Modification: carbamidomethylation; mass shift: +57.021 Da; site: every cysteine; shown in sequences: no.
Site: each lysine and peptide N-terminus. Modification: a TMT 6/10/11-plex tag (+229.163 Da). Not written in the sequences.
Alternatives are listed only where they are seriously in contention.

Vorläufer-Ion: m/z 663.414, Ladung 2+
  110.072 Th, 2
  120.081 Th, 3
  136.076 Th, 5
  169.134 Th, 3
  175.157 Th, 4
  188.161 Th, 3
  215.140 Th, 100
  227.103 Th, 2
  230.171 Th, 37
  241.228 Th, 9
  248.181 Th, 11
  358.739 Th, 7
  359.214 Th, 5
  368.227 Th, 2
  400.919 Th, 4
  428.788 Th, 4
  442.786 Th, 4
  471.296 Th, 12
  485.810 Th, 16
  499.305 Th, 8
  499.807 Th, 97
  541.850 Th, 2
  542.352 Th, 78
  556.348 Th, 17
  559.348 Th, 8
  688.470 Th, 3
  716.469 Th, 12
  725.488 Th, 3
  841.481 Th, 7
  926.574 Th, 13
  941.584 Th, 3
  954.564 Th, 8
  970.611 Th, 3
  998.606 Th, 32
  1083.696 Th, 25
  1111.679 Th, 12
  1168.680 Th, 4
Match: EKPAGGIPV
Confidence: high, 99%
Alternatives: none found
Mods: only the fixed ones
Calculated monoisotopic mass: 1324.8120 Da
Matched intensity: 56%
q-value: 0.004
Neutral mass: 1324.813 Da
Residues whose order the peaks leave open: P3-A4, P8-V9
Assigned peaks: 215.140 y2; 499.807 b6++; 230.171 whole tag; 998.606 b6; 556.348 b7++; 716.469 b2; 471.296 b5++; 359.214 b1; 442.786 b4++; 970.611 a6; 941.584 b5

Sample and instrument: Digestion: trypsin. Source instrument: Q Exactive HF.